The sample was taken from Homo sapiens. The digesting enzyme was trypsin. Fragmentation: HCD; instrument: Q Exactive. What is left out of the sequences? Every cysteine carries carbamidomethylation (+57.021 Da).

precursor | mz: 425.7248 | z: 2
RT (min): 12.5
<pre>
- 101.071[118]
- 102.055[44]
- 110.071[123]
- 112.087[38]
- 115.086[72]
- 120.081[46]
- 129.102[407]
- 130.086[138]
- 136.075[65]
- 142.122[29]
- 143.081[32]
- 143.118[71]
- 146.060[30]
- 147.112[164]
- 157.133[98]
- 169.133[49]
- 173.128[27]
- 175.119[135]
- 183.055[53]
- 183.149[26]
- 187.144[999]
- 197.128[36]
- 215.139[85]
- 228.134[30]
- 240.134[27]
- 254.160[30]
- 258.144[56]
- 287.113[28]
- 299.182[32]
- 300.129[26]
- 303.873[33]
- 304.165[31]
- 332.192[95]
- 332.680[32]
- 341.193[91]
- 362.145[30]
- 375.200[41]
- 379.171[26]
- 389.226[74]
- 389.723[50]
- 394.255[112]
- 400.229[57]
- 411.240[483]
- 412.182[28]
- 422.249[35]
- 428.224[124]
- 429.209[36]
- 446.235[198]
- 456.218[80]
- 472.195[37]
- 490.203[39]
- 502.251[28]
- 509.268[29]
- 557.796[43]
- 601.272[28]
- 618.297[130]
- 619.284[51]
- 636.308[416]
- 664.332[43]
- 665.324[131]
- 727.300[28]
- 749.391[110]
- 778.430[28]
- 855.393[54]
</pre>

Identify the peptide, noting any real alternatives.
#1 TLW(kyn)NGQK (very likely)

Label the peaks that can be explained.
101.07: Q immonium, 129.10: y(1)-H2O, 130.09: y(1)-NH3, 147.11: y(1), 187.14: a(2), 197.13: b(2)-H2O, 215.14: b(2), 258.14: y(2)-NH3, 300.13: internal NGQ, 304.17: internal LW(kyn), 332.19: y(3), 362.15: internal W(kyn)NG, 375.20: y(6)^2+, 428.22: y(4)-H2O, 429.21: y(4)-NH3, 446.24: y(4), 490.20: internal W(kyn)NGQ, 619.28: y(5)-NH3, 636.31: y(5), 749.39: y(6)